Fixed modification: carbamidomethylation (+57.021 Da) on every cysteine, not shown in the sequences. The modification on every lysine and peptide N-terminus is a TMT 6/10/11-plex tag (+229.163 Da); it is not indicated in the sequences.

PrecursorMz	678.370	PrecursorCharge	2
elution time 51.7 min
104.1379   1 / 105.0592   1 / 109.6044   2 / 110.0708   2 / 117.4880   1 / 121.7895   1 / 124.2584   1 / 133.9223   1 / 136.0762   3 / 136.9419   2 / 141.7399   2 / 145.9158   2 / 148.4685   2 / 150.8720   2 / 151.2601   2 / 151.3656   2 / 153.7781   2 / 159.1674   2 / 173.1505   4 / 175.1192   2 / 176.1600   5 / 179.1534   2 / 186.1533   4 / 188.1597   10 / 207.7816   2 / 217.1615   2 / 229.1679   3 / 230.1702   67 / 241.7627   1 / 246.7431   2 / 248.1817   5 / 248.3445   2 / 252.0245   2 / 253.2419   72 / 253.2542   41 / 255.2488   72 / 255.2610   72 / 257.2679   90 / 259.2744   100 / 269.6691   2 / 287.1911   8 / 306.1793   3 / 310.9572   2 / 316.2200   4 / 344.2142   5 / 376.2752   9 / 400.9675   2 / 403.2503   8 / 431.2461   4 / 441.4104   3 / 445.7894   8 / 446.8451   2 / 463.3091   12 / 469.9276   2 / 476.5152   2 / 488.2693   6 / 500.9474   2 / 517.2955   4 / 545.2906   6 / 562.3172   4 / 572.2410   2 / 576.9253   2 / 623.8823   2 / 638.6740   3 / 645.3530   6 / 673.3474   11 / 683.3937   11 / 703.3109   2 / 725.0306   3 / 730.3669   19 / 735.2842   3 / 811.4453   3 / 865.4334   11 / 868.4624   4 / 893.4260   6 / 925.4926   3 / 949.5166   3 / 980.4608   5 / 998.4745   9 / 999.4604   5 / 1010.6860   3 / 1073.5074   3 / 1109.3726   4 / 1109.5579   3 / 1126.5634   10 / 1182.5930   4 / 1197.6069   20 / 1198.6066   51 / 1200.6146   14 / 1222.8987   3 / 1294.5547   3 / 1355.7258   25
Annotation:
376.2752 y1 +K
463.3091 y2 +S
683.3937 y4 +GY
811.4453 y5 +Q
868.4624 y6 +G
925.4926 y7 +G
287.1911 b1 +G
344.2142 b2 +G
431.2461 b3 +S
488.2693 b4 +G
545.2906 b5 +G
673.3474 b6 +Q
730.3669 b7 +G
893.4260 b8 +Y
980.4608 b9 +S
316.2200 a2
403.2503 a3
517.2955 a5
645.3530 a6
865.4334 a8
1355.7258 parent
136.0762 Y immonium
230.1702 intact tag
Matches:
#1 GGSGGQGYSK, 90%
PTMs: only the fixed ones; Molecular formula: C52[13C]8H96N14[15N]2O19; Calculated mass: 1354.7247 Da; Explained intensity: 25%; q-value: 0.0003; Neutral mass: 1354.725 Da

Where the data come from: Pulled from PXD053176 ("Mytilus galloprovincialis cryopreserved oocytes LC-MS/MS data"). The sample was prepared from Mytilus galloprovincialis. Sample details: material: oocytes; multiplexed conditions: seawater control, DMSO 1.5 M, ethylene glycol 1.5 M, each cryoprotectant with flash freezing or monitored slow freezing; fraction: 4. The protease here was trypsin. Mass spectrometer used: LTQ Orbitrap Elite.